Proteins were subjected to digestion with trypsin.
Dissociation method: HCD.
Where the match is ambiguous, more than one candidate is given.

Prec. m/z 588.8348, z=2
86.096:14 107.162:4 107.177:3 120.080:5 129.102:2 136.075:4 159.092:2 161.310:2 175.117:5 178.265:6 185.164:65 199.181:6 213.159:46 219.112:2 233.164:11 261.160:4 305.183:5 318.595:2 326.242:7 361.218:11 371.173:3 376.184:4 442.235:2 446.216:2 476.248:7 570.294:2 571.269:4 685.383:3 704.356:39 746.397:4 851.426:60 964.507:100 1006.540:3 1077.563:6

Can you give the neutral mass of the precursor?
The calculation (m/z − 1.00728) × 2 returns 1175.655 Da.

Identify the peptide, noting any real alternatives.
  VILFDLDSVR [high]

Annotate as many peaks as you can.
y8	964.507
a2	185.164
y7	851.426
b2	213.159
y6	704.356
imm. L/I	86.096
int. LF-28	233.164
y3	361.218
b3	326.242
y4	476.248
y1	175.117
imm. F	120.080
int. LFD	376.184
int. LF	261.160